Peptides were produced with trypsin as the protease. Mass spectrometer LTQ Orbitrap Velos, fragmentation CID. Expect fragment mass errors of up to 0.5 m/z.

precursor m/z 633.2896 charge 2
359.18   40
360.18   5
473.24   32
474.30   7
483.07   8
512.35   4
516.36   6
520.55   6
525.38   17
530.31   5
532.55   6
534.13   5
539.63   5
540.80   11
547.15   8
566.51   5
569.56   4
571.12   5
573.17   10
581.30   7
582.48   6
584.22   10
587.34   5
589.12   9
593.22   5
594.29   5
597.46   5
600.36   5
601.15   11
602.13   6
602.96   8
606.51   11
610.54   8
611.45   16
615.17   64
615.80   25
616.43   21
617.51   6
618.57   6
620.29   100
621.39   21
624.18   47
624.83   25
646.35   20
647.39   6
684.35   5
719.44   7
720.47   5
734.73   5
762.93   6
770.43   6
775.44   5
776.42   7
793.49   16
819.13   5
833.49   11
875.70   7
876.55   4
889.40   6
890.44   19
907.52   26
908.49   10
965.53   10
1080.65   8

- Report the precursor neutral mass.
  It is 1264.565 Da, since (m/z − 1.00728) × 2 gives that value.

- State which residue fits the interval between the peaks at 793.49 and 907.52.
  The residue mass of asparagine (N) is 114.04, which matches the gap of 114.03.

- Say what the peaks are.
  359.18,y3
360.18,y3 isotope
473.24,y4
474.30,y4 isotope
525.38,y9++
530.31,b5-NH3
547.15,b5
620.29,y5
621.39,y5 isotope
624.18,p-H2O++
646.35,b6
647.39,b6 isotope
719.44,y6
775.44,b7-H2O
776.42,b7-NH3
793.49,b7
833.49,y7
889.40,b8-H2O
890.44,b8-NH3
907.52,b8
908.49,b8 isotope

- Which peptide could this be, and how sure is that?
  DTTDNVFNPSR
Est. probability: 99%

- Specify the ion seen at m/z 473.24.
  That's y4 at m/z 473.24, in other words the last 4 residues (NPSR), charge 1+.

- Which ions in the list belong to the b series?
  b5, b6, b7 and b8.